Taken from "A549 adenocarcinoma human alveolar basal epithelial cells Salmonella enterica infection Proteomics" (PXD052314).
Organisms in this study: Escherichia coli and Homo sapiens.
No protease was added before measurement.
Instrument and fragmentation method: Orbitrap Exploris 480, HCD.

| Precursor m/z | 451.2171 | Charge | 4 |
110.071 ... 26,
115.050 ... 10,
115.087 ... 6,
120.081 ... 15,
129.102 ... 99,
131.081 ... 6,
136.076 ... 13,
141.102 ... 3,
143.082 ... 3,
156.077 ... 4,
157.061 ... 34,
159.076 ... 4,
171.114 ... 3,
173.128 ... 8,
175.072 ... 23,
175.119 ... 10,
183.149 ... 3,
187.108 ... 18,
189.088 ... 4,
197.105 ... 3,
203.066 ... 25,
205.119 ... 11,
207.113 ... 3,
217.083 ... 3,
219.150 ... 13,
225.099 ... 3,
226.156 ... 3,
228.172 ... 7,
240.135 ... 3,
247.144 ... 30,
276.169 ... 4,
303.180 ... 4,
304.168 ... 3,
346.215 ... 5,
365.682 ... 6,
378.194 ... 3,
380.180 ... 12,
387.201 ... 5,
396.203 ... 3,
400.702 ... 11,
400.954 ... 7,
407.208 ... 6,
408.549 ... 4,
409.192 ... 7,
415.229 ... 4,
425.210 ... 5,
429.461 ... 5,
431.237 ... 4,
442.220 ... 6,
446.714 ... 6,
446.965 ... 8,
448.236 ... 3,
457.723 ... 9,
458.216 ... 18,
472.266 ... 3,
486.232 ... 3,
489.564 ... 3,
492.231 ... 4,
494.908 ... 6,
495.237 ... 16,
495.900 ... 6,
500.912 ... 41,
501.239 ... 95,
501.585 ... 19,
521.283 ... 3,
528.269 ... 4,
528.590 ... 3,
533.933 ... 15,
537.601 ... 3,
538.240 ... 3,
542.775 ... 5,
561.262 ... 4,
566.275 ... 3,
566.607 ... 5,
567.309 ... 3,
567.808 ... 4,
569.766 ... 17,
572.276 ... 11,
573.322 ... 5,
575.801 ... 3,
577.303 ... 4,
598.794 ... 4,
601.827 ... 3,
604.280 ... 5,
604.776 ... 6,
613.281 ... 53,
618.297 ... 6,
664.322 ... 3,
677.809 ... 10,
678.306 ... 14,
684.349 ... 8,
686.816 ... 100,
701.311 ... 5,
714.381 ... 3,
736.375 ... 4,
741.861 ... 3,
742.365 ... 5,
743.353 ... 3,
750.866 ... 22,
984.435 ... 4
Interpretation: SDVKFSHSGRYMMTR
P(correct): 99%
Calculated mass: 1800.8400 Da
Share of listed intensity explained: 58%
Backbone bonds with an ion: 13 of 14
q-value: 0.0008
Measured neutral mass: 1800.839 Da
Assigned peaks: 686.816 = y11^2, 501.239 = y8^2, 613.281 = y10^2, 500.912 = y12^3, 110.071 = imm. H, 203.066 = b2, 175.072 = a2, 750.866 = y12^2, 458.216 = y11^3, 569.766 = y9^2, 533.933 = y13^3, 120.081 = imm. F, 678.306 = y11-NH3^2, 136.076 = imm. Y, 380.180 = y9^3, 572.276 = y14^3, 400.702 = y13^4, 175.119 = y1, 677.809 = y11-H2O^2, 457.723 = y7^2, 446.965 = p-NH3^4, 400.954 = y13^4 isotope, 228.172 = int VK, 409.192 = y10^3, 446.714 = p-H2O^4, 604.776 = y10-NH3^2, 407.208 = y3, 701.311 = y5, 604.280 = y10-H2O^2, 429.461 = y14^4, 577.303 = b5, 561.262 = y9-NH3^2, 984.435 = y8-NH3, 276.169 = y2, 492.231 = y8-H2O^2, 225.099 = int SH, 664.322 = b6, 741.861 = y12-H2O^2, 197.105 = int SH-CO, 538.240 = y4